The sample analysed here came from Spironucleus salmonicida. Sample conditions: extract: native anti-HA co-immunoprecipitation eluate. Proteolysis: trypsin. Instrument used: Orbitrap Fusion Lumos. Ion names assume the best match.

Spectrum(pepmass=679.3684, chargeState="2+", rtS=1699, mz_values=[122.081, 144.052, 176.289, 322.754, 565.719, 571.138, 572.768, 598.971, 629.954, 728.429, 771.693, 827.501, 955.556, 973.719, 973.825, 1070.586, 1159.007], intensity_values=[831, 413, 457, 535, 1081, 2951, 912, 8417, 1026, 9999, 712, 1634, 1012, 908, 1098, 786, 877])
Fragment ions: 728.429 (y6); 827.501 (y7 +V); 955.556 (y8 +Q); 1070.586 (y9 +D)
Leading candidate: SSLDQVPLELTR [0.90]
Modifications: none; Calculated monoisotopic mass: 1356.7249 Da; Precursor mass error: -1.9 ppm; Intensity explained: 40%; Bond coverage: 4 of 11; Protein match: Outer dynein arm-docking complex subunit 4 (SS50377_18182, V6LDJ5)